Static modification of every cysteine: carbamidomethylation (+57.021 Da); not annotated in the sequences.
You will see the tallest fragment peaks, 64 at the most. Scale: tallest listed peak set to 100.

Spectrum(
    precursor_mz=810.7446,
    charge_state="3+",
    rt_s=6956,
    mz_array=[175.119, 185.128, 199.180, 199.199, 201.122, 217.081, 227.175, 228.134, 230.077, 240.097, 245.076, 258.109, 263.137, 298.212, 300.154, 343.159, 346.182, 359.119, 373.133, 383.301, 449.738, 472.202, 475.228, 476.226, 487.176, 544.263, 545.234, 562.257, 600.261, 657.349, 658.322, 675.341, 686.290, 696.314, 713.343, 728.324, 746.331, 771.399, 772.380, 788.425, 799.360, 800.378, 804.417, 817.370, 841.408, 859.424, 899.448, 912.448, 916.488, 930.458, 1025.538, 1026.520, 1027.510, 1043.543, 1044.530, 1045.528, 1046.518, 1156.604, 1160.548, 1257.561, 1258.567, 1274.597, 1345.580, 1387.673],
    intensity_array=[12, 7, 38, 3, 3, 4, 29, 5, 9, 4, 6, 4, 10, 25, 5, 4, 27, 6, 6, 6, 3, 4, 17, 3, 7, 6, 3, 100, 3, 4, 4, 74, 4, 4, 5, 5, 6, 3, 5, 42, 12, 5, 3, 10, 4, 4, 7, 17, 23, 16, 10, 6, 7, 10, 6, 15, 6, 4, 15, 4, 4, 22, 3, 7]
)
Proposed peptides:
* LIAIDMDGTLLNDEQLISEGNR (confidence 99%)
Mass error: +0.5 ppm | Explained intensity: 82% | Protein: Phosphoglycolate phosphatase (BATR1942_20735, A0ABM5M4H1)
What each peak is: y5 at 562.26, y6 at 675.34, y7 at 788.43, a2 at 199.18, b2 at 227.18, y3 at 346.18, b3 at 298.21, y8 at 916.49, y11 at 1274.60, b9-H2O at 912.45, y4 at 475.23, b9 at 930.46, y10 at 1160.55, y9 at 1045.53, y1 at 175.12, b10-H2O at 1025.54, b10 at 1043.54, int ND at 230.08, int NDEQ at 487.18, y12 at 1387.67, y9-H2O at 1027.51, int IA at 185.13, y8-NH3 at 899.45, int NDE at 359.12, int DE at 245.08, int DEQ at 373.13, int AID at 300.15, int LN at 228.13, y11-NH3 13C at 1258.57, int LND at 343.16, int LNDE at 472.20, int SE at 217.08, int EQ-H2O at 240.10, y11-NH3 at 1257.56, int EQ at 258.11, int IS at 201.12, y8-H2O^2 at 449.74, y5-NH3 at 545.23, y7-NH3 at 771.40

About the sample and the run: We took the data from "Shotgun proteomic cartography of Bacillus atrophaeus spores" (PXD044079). Sampled organism(s): Bacillus atrophaeus ATCC 9372. Recorded for this sample: strain: ATCC 9372; material: spores; extract: SDS-PAGE single band, trypsin digest. Digestion protease: trypsin. Run on Q Exactive HF.